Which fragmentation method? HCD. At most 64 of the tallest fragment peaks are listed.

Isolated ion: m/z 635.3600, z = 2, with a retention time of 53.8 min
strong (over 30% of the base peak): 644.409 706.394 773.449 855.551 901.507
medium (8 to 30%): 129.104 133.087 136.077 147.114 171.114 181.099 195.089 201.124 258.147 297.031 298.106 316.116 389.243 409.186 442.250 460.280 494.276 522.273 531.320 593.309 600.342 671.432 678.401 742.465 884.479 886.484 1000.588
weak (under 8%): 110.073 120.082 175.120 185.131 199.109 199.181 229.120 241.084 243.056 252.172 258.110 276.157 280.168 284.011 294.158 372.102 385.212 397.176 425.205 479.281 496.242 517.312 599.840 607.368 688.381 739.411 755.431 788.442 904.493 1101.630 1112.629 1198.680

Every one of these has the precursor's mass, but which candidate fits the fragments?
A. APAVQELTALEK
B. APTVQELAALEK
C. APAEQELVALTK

APTVQELAALEK, choice B.

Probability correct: 0.99
Assignments: y1+ +K (147.114), y2+ +E (276.157), y3+ +L (389.243), y4+ +A (460.280), y5+ +A (531.320), y6+ +L (644.409), y7+ +E (773.449), y8+ +Q (901.507), y9+ +V (1000.588), y10+ +T (1101.630), y11+ +P (1198.680), y11++ (599.840), b7+ (739.411), y1-H2O+ (129.104), y2-H2O+ (258.147), y7-H2O+ (755.431), y8-NH3+ (884.479), y8-H2O++ (442.250), ELAA internal (385.212)